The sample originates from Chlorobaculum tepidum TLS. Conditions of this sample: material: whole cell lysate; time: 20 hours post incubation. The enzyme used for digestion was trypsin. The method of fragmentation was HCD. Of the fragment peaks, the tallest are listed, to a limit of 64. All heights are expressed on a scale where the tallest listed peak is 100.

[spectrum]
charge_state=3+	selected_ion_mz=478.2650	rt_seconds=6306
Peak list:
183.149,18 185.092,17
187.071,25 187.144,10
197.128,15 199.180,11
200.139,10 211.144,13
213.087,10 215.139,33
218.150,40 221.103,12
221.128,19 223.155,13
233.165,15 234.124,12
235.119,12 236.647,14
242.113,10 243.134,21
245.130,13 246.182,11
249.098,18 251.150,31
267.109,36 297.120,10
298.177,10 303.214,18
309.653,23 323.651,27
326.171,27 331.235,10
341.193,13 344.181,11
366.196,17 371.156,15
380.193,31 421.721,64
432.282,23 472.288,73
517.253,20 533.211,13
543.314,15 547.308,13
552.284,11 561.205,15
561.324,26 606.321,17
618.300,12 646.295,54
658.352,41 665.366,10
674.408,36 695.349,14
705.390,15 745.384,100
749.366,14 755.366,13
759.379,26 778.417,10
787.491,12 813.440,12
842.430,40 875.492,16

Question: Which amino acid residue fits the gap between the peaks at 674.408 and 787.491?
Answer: A residue mass of 113.084, that of leucine or isoleucine (L/I), matches the observed gap of 113.083.

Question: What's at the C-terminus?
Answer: Lysine, K.

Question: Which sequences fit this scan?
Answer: LHEHEIIETLAK (prob. 99%)

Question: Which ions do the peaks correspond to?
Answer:
mz,ion
200.139,y2-H2O
218.150,y2
223.155,a2
251.150,b2
323.651,b5²⁺
326.171,int. IET-H2O
331.235,y3
344.181,int. IET
380.193,b3
432.282,y4
517.253,b4
533.211,int. HEHE
543.314,y5-H2O
561.324,y5
618.300,a5
646.295,b5
674.408,y6
759.379,b6
787.491,y7

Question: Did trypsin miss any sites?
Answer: None.

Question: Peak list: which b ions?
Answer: b2, b3, b4, b5 and b6.